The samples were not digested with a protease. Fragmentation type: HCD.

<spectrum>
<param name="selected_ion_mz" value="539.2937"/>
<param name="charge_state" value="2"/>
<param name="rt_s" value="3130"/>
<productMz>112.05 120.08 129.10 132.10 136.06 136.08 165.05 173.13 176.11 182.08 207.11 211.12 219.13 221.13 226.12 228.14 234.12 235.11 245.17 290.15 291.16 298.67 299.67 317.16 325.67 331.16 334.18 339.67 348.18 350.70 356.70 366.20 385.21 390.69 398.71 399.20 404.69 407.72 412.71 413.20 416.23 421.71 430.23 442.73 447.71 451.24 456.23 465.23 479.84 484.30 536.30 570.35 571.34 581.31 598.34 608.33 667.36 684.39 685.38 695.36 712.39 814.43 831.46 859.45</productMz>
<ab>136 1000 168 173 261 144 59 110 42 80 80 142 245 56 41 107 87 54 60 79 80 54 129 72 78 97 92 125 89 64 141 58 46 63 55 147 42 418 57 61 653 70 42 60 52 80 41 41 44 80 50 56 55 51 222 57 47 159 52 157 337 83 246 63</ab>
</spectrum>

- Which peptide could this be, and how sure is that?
  ARKQNNFSL (very strong)

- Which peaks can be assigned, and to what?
  120.08 → F immonium
712.39 → b6+
831.46 → a7+
219.13 → y2+
598.34 → b5+
132.10 → y1+
684.39 → a6+
695.36 → b6-NH3+
211.12 → b2-NH3+
356.70 → b6++
299.67 → b5++
228.14 → b2+
348.18 → b6-NH3++
207.11 → int(FS-CO)
291.16 → b5-NH3++
484.30 → b4+
421.71 → b7-NH3++
859.45 → b7+
366.20 → y3+
570.35 → a5+
235.11 → int(FS)
581.31 → b5-NH3+
430.23 → b7++
465.23 → b8-NH3++

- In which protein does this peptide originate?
  DNA-dependent protein kinase catalytic subunit (PRKDC, P78527), residues 3246 to 3254.

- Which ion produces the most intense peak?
  m/z: 120.08 | Ion: F immonium | Description: the immonium ion of phenylalanine

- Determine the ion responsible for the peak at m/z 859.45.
  Ion b7+ is the peak at m/z 859.45: the first 7 residues (ARKQNNF), charge 1+.